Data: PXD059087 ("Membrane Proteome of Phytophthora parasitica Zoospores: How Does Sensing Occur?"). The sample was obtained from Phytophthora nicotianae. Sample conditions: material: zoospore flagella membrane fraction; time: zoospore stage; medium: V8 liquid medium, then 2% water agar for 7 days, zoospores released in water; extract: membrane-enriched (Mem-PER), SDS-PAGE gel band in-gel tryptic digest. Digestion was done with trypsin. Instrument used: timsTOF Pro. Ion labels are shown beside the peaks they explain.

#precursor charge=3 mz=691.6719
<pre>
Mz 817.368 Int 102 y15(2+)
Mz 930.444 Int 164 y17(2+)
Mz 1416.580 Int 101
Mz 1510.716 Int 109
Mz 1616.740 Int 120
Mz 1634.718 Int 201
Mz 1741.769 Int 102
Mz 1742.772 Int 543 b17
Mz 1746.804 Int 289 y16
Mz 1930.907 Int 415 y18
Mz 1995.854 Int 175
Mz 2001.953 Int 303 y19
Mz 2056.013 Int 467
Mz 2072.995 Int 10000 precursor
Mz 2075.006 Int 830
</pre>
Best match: AAAILGEHNAVEDANLDLAK, carrying a calcium ion in place of two protons (+37.947 Da) at an undetermined site
Estimated confidence: about even
Other contenders: n/a
Observed mass: 2071.994 Da